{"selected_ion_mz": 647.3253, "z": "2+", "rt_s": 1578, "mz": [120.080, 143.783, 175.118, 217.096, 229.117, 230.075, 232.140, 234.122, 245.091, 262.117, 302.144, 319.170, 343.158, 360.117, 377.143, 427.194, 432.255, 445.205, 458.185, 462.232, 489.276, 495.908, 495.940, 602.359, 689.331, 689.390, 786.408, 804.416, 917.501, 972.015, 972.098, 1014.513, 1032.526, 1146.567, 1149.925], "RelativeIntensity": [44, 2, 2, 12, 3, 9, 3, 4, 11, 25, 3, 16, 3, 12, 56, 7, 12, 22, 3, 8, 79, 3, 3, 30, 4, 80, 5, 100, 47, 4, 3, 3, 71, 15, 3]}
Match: FNDLDSIGLSGR (very high)
Modified residues: none; Chemical formula: C55H88N16O20; Theoretical neutral mass: 1292.6361 Da; Mass error: -0.0 ppm; Matched intensity: 90%; Cleavages seen: 11 of 11; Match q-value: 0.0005; Species: Spironucleus salmonicida
Explained peaks: y1 = 175.118, y2 = 232.140, y3 = 319.170, y4 = 432.255, y5 = 489.276, y6 = 602.359, y7 = 689.390, y8 = 804.416, y9 = 917.501, y10 = 1032.526, y11 = 1146.567, b2 = 262.117, b3 = 377.143, y3-NH3 = 302.144, y8-H2O = 786.408, y10-H2O = 1014.513, b2-NH3 = 245.091, b3-NH3 = 360.117, a2 = 234.122, internal DL = 229.117, internal ND = 230.075, internal NDL = 343.158, internal NDLD = 458.185, imm. F = 120.080

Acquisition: Species: Spironucleus salmonicida. Experimental condition: extract: native anti-HA co-immunoprecipitation eluate. The proteins had been digested by trypsin. These spectra were measured on Orbitrap Fusion Lumos.